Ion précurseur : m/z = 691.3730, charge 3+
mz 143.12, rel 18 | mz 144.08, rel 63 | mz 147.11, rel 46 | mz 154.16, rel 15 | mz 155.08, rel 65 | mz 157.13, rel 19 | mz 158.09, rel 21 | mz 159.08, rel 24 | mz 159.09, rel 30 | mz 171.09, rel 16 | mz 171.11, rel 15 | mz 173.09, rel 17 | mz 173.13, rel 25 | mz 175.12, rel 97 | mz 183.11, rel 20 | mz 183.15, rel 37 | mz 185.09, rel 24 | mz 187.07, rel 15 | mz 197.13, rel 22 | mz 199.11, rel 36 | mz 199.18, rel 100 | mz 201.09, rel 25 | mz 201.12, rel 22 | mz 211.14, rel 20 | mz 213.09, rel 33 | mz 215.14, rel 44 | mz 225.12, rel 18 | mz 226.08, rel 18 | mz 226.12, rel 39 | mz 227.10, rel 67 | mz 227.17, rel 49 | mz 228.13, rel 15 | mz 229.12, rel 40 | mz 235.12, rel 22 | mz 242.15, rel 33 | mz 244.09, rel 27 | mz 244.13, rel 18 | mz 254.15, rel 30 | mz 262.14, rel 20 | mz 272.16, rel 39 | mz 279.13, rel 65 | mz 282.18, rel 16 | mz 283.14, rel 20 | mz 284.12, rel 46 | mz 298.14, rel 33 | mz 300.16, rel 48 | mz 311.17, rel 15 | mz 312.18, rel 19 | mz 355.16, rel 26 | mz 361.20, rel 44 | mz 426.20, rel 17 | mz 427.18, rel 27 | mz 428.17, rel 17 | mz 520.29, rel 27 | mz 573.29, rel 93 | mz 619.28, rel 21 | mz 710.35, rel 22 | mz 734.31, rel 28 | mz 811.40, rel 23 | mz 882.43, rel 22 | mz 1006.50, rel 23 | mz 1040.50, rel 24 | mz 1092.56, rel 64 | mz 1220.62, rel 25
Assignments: 147.11 is y1 | 262.14 is y2 | 573.29 is y5 | 710.35 is y6 | 811.40 is y7 | 882.43 is y8 | 1092.56 is y10 | 1220.62 is y12 | 227.17 is b2 | 244.13 is y2-H2O | 199.18 is a2 | 226.12 is int(GAP) | 228.13 is int(GLG) | 254.15 is int(LTG-H2O) | 272.16 is int(LTG) | 282.18 is int(APL) | 284.12 is int(GPE) | 298.14 is int(PEA) | 355.16 is int(GPEA) | 426.20 is int(PEAGA) | 427.18 is int(PDVD) | 520.29 is int(PLATH)
Likeliest peptide: ILTGLGPEAGAPLATHPDVDK [90%]
PTMs: none
Precursor error: +1.1 ppm
Explained intensity: 39%
Cleavages seen: 9 of 20
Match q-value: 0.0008
Measured neutral mass: 2071.097 Da
Specificity: one end was not made by the enzyme

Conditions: Proteins were cut into peptides with trypsin. Fragmented using HCD.